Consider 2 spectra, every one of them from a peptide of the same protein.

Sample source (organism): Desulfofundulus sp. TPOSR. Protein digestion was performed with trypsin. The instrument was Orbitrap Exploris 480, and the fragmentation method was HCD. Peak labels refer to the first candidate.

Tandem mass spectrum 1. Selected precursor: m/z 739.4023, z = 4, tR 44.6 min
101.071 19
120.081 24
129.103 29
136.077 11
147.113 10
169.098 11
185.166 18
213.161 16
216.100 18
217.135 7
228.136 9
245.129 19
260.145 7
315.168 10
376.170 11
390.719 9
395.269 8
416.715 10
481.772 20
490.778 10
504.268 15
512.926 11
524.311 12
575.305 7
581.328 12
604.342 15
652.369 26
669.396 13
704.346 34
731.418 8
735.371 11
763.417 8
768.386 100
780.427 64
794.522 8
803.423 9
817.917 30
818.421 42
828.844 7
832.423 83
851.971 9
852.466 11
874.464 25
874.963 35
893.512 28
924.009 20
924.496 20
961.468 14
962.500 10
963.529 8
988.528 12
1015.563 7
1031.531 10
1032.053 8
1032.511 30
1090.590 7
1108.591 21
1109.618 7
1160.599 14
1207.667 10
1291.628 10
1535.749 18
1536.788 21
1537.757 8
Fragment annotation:
147.113 → y1 +K
735.371 → y6
832.423 → y7 +P
416.715 → y7++
961.468 → y8 +E
1032.511 → y9 +A
1160.599 → y10 +K
169.098 → b2 +AP
395.269 → b4 +IL
524.311 → b5 +E
581.328 → b6 +G
652.369 → b7 +A
780.427 → b8 +Q
893.512 → b9 +I
129.103 → y1-H2O
101.071 → Q immonium
120.081 → F immonium
136.077 → Y immonium
Candidates, best first:
- APILEGAQIAQVIVPFM[Oxidation]KAEPPYDNVK: 98%

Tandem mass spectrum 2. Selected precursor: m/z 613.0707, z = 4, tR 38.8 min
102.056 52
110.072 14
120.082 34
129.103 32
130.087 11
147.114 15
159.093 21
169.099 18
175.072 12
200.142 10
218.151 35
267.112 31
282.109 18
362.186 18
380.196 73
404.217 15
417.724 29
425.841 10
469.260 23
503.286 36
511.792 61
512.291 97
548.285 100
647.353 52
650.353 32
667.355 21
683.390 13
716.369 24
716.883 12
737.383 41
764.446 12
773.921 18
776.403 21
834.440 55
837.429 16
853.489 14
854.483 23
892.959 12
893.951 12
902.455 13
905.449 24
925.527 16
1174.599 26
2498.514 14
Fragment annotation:
147.114 → y1 +K
218.151 → y2 +A
404.217 → y4 +AD
503.286 → y5 +V
650.353 → y6 +F
737.383 → y7 +S
834.440 → y8 +P
417.724 → y8++
1174.599 → y11 +GPW
716.369 → y13++ +EK
837.429 → y15++ +EL
267.112 → b2 +HE
380.196 → b3 +I
548.285 → b5 +PA
647.353 → b6 +V
776.403 → b7 +E
905.449 → b8 +E
129.103 → y1-H2O
130.087 → y1-NH3
200.142 → y2-H2O
892.959 → y16-H2O++
362.186 → b3-H2O
169.099 → internal PA
469.260 → internal KGPW
102.056 → E immonium
110.072 → H immonium
120.082 → F immonium
159.093 → W immonium
Candidates, best first:
- HEIPAVEELEKGPWPSFVADAK: 99%

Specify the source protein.
Dissimilatory sulfite reductase alpha subunit (SAMN02745219_00872, A0A1M6D9M2, Desulfofundulus thermosubterraneus).

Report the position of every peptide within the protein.
HEIPAVEELEKGPWPSFVADAK (39-60), APILEGAQIAQVIVPFMKAEPPYDNVK (367-393).

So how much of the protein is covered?
49 of 471 residues, which is 10%.